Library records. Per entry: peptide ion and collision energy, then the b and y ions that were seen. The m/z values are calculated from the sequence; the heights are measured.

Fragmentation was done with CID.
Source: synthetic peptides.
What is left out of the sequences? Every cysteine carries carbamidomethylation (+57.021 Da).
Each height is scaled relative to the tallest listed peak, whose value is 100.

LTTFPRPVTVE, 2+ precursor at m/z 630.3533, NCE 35
- 215.139 | 5 (b2)
- 247.129 | 7 (y2)
- 316.187 | 2 (b3)
- 348.177 | 5 (y3)
- 399.229 | 9 (y7^2)
- 447.245 | 1 (y4)
- 463.255 | 11 (b4)
- 472.764 | 3 (y8^2)
- 507.293 | 7 (b9^2)
- 523.287 | 14 (y9^2)
- 544.298 | 12 (y5)
- 556.827 | 50 (b10^2)
- 573.811 | 7 (y10^2)
- 700.399 | 3 (y6)
- 716.409 | 8 (b6)
- 797.452 | 100 (y7)
- 813.462 | 1 (b7)
- 912.530 | 19 (b8)
- 944.520 | 14 (y8)
- 1013.578 | 26 (b9)
- 1045.568 | 28 (y9)
- 1112.646 | 18 (b10)
- 1146.615 | 2 (y10)

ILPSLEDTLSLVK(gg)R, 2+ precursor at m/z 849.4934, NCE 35
- 417.257 | 4 (y2)
- 516.325 | 4 (y3)
- 629.409 | 3 (y4)
- 644.367 | 1 (y10^2)
- 716.441 | 8 (y5)
- 736.409 | 100 (y12^2)
- 792.951 | 4 (y13^2)
- 829.525 | 2 (y6)
- 930.573 | 3 (y7)
- 982.546 | 2 (b9)
- 1045.600 | 3 (y8)
- 1174.643 | 4 (y9)
- 1471.812 | 3 (y12)

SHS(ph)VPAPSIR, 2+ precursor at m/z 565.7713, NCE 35
- 175.119 | 2 (y1)
- 225.098 | 22 (b2)
- 288.203 | 1 (y2)
- 294.613 | 17 (b5^2)
- 375.235 | 4 (y3)
- 392.097 | 4 (b3)
- 472.288 | 19 (y4)
- 491.165 | 9 (b4)
- 522.255 | 6 (y9^2)
- 543.325 | 6 (y5)
- 640.378 | 100 (y6)
- 659.255 | 5 (b6)
- 739.446 | 17 (y7)
- 906.444 | 17 (y8)
- 956.424 | 2 (b9)

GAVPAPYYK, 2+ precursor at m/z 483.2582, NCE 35
- 228.134 | 26 (b3)
- 369.695 | 48 (y6^2)
- 419.229 | 15 (y7^2)
- 570.292 | 1 (y4)
- 738.382 | 100 (y6)

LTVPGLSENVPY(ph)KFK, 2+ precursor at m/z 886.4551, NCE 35
- 294.181 | 1 (y2)
- 581.366 | 2 (b6)
- 652.818 | 2 (y10^2)
- 665.306 | 2 (y4)
- 681.329 | 9 (y11^2)
- 729.855 | 100 (y12^2)
- 762.359 | 31 (y5)
- 779.389 | 13 (y13^2)
- 797.440 | 1 (b8)
- 813.402 | 1 (b14^2)
- 829.913 | 2 (y14^2)
- 861.427 | 3 (y6)
- 911.483 | 1 (b9)
- 975.470 | 5 (y7)
- 1010.552 | 5 (b10)
- 1191.545 | 7 (y9)
- 1361.650 | 2 (y11)
- 1458.703 | 7 (y12)

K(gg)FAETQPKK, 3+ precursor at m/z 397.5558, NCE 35
- 147.113 | 5 (y1)
- 186.634 | 6 (y3^2)
- 195.610 | 2 (b2^2)
- 231.129 | 4 (b3^2)
- 250.663 | 2 (y4^2)
- 275.208 | 8 (y2)
- 295.650 | 12 (b4^2)
- 301.187 | 44 (y5^2)
- 346.174 | 9 (b5^2)
- 365.708 | 11 (y6^2)
- 372.261 | 100 (y3)
- 390.214 | 20 (b2)
- 401.227 | 4 (y7^2)
- 410.203 | 5 (b6^2)
- 458.730 | 6 (b7^2)
- 461.251 | 9 (b3)
- 474.761 | 20 (y8^2)
- 500.319 | 4 (y4)
- 522.777 | 4 (b8^2)
- 590.293 | 27 (b4)
- 601.367 | 7 (y5)
- 691.341 | 4 (b5)
- 730.409 | 3 (y6)
- 801.446 | 1 (y7)
- 819.400 | 5 (b6)
- 948.515 | 2 (y8)

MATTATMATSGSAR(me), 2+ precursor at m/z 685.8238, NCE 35
- 260.172 | 5 (y2)
- 304.133 | 4 (b3)
- 347.204 | 14 (y3)
- 404.225 | 53 (y4)
- 405.180 | 6 (b4)
- 448.219 | 3 (y9^2)
- 476.217 | 18 (b5)
- 483.737 | 2 (y10^2)
- 491.257 | 54 (y5)
- 534.261 | 3 (y11^2)
- 577.265 | 14 (b6)
- 584.785 | 20 (y12^2)
- 592.305 | 74 (y6)
- 620.304 | 3 (y13^2)
- 663.342 | 95 (y7)
- 708.305 | 15 (b7)
- 779.343 | 21 (b8)
- 794.383 | 49 (y8)
- 880.390 | 18 (b9)
- 895.430 | 100 (y9)
- 966.467 | 20 (y10)
- 967.422 | 16 (b10)
- 1024.444 | 7 (b11)
- 1067.515 | 12 (y11)
- 1111.476 | 5 (b12)
- 1168.563 | 5 (y12)
- 1182.513 | 6 (b13)

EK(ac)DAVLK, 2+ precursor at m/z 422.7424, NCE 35
- 147.113 | 38 (y1)
- 243.613 | 2 (b4^2)
- 260.197 | 100 (y2)
- 300.155 | 6 (b2)
- 358.221 | 3 (y6^2)
- 359.265 | 44 (y3)
- 430.302 | 26 (y4)
- 545.329 | 85 (y5)
- 585.288 | 5 (b5)
- 698.372 | 11 (b6)
- 715.435 | 2 (y6)